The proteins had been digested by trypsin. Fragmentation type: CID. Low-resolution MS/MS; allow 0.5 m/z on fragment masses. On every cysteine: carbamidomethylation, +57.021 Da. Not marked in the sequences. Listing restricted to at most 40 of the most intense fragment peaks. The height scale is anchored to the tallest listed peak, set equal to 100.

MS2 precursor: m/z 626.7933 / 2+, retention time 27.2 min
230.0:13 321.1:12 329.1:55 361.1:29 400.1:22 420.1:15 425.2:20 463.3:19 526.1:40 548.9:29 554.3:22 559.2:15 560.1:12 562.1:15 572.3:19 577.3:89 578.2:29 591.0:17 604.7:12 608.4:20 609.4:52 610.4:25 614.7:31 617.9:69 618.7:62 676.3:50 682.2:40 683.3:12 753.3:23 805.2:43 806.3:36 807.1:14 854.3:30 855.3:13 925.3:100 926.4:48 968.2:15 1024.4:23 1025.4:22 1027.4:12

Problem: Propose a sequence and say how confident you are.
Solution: VGAGYEVTDGER
Chance of being right: 0.99

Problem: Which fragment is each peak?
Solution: {"y3": 361.1, "y6": 676.3, "y7": 805.2, "y8": 968.2, "y10(2+)": 548.9, "a5": 420.1, "b6-H2O or y5-H2O": 559.2, "y5 or b6": 577.3, "p-H2O(2+)": 617.9}

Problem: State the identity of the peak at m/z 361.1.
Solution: The m/z 361.1 peak is y3, meaning the last 3 residues (GER), charge 1+.